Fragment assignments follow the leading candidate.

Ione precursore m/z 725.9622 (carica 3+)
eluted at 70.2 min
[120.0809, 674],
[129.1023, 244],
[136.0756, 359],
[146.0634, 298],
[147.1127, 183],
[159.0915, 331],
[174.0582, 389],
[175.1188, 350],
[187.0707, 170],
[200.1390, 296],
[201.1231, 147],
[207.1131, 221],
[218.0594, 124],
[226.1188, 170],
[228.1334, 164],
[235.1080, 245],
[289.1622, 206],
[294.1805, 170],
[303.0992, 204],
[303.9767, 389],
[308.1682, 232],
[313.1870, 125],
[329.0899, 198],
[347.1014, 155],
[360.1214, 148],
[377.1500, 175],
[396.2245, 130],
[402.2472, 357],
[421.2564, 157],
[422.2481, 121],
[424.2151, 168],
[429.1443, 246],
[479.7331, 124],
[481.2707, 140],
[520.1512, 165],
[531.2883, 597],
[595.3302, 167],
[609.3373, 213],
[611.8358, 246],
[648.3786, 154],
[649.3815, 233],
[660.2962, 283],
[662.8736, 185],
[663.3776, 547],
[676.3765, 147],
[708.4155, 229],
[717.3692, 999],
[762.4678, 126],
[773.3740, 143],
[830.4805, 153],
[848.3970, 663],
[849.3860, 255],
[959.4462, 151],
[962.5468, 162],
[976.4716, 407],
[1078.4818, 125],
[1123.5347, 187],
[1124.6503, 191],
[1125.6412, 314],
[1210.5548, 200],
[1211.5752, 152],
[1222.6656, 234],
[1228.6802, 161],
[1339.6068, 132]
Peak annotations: y1 at 175.1188 | y2 at 289.1622 | y3 at 402.2472 | y4 at 531.2883 | y5 at 717.3692 | y6 at 848.3970 | y7 at 976.4716 | y8 at 1123.5347 | y9 at 1210.5548 | y10 at 1339.6068 | b1 at 174.0582 | b2 at 303.0992 | b3 at 360.1214 | b4 at 520.1512 | y7-NH3 at 959.4462 | y7-H2O(2+) at 479.7331 | a1 at 146.0634 | EG internal at 187.0707 | LN-CO internal at 200.1390 | SF-CO internal at 207.1131 | GC[Carbamidomethyl] internal at 218.0594 | LN internal at 228.1334 | SF internal at 235.1080 | EGC[Carbamidomethyl]-H2O internal at 329.0899 | EGC[Carbamidomethyl] internal at 347.1014 | imm(F) at 120.0809 | imm(W) at 159.0915
Ranking: {"[Acetyl]-MEGC[Carbamidomethyl]MGEESFQMWELNR": "99%"}
Mods: acetylation on the N-terminus and carbamidomethylation on C4 | Error: +5.4 ppm | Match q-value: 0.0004 | Species: Homo sapiens | Precursor neutral mass: 2174.865 Da | Residues the ladder does not order: M5-E7

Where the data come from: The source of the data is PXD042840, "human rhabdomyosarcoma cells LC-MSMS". The specimen is from Homo sapiens. Conditions of this sample: strain: RD cell line; EV-A71 strain H; material: cells; medium: DMEM with 2% FBS; treatment: EV-A71 infection + Pien Tze Huang; dose: 20 µg/mL Pien Tze Huang; MOI 0.01; time: 24 h. The digestion used trypsin. The fragmentation method was HCD, and the measurements were made on Q Exactive HF.